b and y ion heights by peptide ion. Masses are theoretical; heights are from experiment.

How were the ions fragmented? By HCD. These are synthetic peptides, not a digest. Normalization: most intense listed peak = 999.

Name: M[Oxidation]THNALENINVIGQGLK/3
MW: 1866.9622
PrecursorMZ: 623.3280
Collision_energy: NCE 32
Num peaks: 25
147.113 150 y1
260.197 40 y2
286.118 40 b5^2
317.218 160 y3
342.660 30 b6^2
386.149 40 b3
407.182 100 b7^2
445.277 50 y4
464.203 250 b8^2
500.192 80 b4
502.298 739 y5
520.745 130 b9^2
571.229 280 b5
577.767 40 b10^2
615.382 999 y6
627.301 90 b11^2
684.313 340 b6
714.451 410 y7
813.356 350 b7
828.494 799 y8
927.399 779 b8
941.578 50 y9
1040.483 70 b9
1055.621 40 y10
1154.526 70 b10

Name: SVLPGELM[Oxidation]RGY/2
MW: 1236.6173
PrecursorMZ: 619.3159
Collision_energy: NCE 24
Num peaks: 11
182.081 20 y1
187.108 170 b2
239.103 20 y2
300.192 150 b3
469.724 999 y8^2
526.266 380 y9^2
542.239 10 y4
655.323 20 y5
841.387 30 y7
938.440 500 y8
1051.524 50 y9

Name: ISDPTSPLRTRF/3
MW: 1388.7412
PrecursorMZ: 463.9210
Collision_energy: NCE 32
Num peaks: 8
166.086 10 y1
201.123 40 b2
395.240 10 y6^2
438.756 20 y7^2
489.280 50 y8^2
537.806 999 y9^2
595.320 80 y10^2
638.836 220 y11^2

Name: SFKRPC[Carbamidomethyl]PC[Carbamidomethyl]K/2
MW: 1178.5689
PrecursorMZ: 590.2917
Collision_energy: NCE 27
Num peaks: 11
147.113 659 y1
404.196 609 y3
409.194 190 y6^2
473.241 769 y7^2
517.239 999 b8^2
519.304 559 b4
661.280 380 y5
776.387 360 b6
817.381 370 y6
945.476 290 y7
1033.471 220 b8